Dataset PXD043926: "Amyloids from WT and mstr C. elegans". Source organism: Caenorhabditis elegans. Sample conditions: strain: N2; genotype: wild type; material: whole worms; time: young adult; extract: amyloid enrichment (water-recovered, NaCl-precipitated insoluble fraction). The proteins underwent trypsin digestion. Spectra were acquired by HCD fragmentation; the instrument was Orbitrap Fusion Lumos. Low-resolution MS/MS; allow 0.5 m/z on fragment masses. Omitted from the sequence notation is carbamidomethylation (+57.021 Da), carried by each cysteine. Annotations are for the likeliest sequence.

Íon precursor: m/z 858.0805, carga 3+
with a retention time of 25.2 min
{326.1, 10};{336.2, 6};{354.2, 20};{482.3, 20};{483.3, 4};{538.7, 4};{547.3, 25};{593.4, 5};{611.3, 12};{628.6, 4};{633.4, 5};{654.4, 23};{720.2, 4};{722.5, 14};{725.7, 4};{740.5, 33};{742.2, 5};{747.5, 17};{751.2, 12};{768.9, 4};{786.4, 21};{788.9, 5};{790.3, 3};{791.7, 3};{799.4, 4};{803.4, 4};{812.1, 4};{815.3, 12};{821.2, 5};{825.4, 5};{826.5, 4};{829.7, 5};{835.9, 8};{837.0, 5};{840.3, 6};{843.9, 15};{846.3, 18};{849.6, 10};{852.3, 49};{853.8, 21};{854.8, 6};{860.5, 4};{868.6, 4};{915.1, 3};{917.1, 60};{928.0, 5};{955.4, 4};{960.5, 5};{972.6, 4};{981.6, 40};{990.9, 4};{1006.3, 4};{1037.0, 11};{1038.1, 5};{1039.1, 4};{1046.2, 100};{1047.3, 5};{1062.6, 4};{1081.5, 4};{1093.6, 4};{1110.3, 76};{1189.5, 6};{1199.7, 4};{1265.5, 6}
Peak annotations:
- y8, 1093.6
- y8++, 547.3
- y10++, 654.4
- y12++, 747.5
- y13++, 812.1
- y14++, 868.6
- y15++, 917.1
- y16++, 981.6
- y17++, 1046.2
- y18++, 1110.3
- y19+++, 786.4
- y20+++, 815.3
- b3, 354.2
- b4, 482.3
- b5, 611.3
- b11, 1265.5
- b11++, 633.4
- b20++, 1199.7
- y17-H2O++, 1037.0
- b3-H2O, 336.2
- b9-NH3, 1062.6
- a3, 326.1
- b13++ or y18+++, 740.5
- y5 or b19-H2O+++, 751.2
Proposed sequence: [Acetyl]-SSHKEEPLEADVDQLTQYRER 0.99
Theoretical neutral mass: 2571.2201 Da
Mass error: -0.2 ppm
Cleavages seen: 12 of 20
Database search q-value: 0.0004
Protein match: Cytochrome b-c1 complex subunit 6 (CELE_T27E9.2, O45864)
Protein positions: 2-22
Measured neutral mass: 2571.220 Da
Residues whose order the peaks leave open: A10-D11, V12-D13, Q14-E20